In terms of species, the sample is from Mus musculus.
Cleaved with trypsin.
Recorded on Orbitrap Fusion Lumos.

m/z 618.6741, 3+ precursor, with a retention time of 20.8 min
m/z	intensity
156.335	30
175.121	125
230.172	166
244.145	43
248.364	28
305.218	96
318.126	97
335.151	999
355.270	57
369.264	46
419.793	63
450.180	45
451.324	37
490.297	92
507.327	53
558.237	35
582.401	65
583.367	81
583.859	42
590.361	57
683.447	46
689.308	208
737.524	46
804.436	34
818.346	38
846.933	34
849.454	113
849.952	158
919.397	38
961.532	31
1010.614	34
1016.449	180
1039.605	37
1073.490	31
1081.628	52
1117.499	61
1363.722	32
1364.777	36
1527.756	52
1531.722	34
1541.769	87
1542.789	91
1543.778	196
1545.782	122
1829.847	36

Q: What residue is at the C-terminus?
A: Arginine, written R.

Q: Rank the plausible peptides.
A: (tmtpro)-K(tmtpro)TPTEAPADC(cam)R (prob. 0.99)

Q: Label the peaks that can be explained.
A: 175.121 is y1, 305.218 is whole tag, 318.126 is y2-NH3, 335.151 is y2, 369.264 is b1^2, 419.793 is b2^2, 450.180 is y3, 583.367 is b5^2, 689.308 is y6, 737.524 is b1, 818.346 is y7, 919.397 is y8, 1016.449 is y9, 1117.499 is y10